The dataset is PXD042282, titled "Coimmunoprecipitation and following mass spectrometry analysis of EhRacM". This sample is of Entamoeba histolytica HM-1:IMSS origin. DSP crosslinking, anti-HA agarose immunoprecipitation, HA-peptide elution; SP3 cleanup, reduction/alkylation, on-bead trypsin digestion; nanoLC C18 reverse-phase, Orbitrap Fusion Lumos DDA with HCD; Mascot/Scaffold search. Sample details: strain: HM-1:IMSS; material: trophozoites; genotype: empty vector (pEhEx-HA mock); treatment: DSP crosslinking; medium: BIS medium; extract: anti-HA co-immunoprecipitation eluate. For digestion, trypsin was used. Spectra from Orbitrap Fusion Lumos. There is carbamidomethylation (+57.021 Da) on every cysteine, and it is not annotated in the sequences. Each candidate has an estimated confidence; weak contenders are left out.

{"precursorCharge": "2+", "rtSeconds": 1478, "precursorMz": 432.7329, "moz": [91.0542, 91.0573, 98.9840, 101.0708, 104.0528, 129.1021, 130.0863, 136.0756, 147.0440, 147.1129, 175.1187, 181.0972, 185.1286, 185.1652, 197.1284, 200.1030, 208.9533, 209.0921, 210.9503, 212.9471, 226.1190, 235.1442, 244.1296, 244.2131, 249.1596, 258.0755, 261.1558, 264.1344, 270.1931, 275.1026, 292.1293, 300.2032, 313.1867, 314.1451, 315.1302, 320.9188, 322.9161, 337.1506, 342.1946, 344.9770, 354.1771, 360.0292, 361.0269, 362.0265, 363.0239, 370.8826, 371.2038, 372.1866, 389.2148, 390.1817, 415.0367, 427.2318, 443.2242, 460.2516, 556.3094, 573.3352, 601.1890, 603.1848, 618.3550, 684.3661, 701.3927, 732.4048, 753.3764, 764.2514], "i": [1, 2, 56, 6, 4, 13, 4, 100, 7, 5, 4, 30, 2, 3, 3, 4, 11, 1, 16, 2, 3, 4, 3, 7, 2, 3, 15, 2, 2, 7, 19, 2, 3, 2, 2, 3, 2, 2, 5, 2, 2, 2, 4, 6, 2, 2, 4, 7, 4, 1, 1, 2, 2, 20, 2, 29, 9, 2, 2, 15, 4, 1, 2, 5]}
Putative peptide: YQIAQNK - confident, 99%
Mods: none
Calculated mass: 863.4501 Da
Precursor mass error: +1.3 ppm
Bonds covered: 6 of 6
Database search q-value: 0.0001
Measured neutral mass: 863.451 Da
Ions assigned:
101.0708,imm Q
129.1021,y1-H2O
130.0863,y1-NH3
136.0756,imm Y
147.1129,y1
185.1286,internal IA
200.1030,internal AQ
244.1296,y2-NH3
261.1558,y2
264.1344,a2
275.1026,b2-NH3
292.1293,b2
313.1867,internal QIA
314.1451,internal AQN
371.2038,y3-H2O
372.1866,y3-NH3
389.2148,y3
427.2318,internal IAQN
443.2242,y4-NH3
460.2516,y4
556.3094,y5-NH3
573.3352,y5
684.3661,y6-NH3
701.3927,y6